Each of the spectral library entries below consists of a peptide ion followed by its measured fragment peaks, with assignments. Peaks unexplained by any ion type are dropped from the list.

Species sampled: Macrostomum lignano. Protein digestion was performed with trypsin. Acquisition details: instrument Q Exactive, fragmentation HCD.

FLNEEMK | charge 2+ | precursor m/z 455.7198
102.055 26 imm(E)
104.053 13 imm(M)
120.081 999 imm(F)
129.102 125 y(1)-H2O
130.086 54 y(1)-NH3
147.113 78 y(1)
216.098 19 NE-CO internal
226.082 18 NE-H2O internal
228.134 24 LN internal
233.165 224 a(2)
244.093 80 NE internal
259.092 12 EE internal
260.143 13 y(2)-H2O
261.159 19 b(2)
278.154 84 y(2)
357.177 12 LNE internal
373.136 84 NEE internal
389.185 46 y(3)-H2O
407.195 23 y(3)
536.241 15 y(4)
633.253 13 y(5)-NH3
650.282 76 y(5)
763.367 32 y(6)
Reliability: 99%